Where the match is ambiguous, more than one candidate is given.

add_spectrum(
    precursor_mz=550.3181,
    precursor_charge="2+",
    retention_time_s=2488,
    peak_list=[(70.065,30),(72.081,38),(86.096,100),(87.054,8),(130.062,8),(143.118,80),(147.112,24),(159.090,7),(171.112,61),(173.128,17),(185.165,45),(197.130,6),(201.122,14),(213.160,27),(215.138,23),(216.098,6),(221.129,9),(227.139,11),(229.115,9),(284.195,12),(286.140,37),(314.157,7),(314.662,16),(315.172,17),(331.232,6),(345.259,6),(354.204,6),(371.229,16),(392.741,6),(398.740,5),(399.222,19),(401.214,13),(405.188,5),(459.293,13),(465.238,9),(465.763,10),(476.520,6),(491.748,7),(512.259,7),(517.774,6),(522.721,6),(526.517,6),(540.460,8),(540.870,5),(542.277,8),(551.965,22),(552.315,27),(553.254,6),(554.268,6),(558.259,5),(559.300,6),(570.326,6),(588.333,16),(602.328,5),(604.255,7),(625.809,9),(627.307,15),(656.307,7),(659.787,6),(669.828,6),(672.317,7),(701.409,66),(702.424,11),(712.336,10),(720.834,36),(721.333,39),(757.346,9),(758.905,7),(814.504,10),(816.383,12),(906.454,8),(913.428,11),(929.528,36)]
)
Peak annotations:
| m/z | ion |
|---|---|
| 147.11 | y1 |
| 331.23 | y3 |
| 459.29 | y4 |
| 588.33 | y5 |
| 701.41 | y6 |
| 814.50 | y7 |
| 929.53 | y8 |
| 171.11 | b2 |
| 286.14 | b3 |
| 399.22 | b4 |
| 570.33 | y5-H2O |
| 143.12 | a2 |
| 371.23 | a4 |
| 86.10 | imm(L/I) |
Proposed peptide: GIDILEQAIK
ID confidence: very strong
Modified residues: none; Formula: C49H86N12O16; Intensity explained: 41%; Cleavages seen: 7 of 9; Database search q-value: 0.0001; Protein: Diaminobutyrate--2-oxoglutarate transaminase (ectB, G4T4A3); Precursor neutral mass: 1098.622 Da; Order taken from the database: G1-I2, A8-I9

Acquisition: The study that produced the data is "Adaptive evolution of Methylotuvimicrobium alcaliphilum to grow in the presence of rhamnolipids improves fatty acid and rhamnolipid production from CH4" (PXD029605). Species of origin: Methylotuvimicrobium alcaliphilum 20Z. Batch cultures in 10 ml Pi medium (3% NaCl) under methane:air at 30°C; cells harvested at 24 and 48 h, stored at −80°C; whole-proteome digestion and LC-MS/MS per published protocol; label-free NSAF quantification. The sample: material: cells; medium: Pi medium with methane. Digested with trypsin. The measurements were made on 6550 iFunnel Q-TOF LC/MS.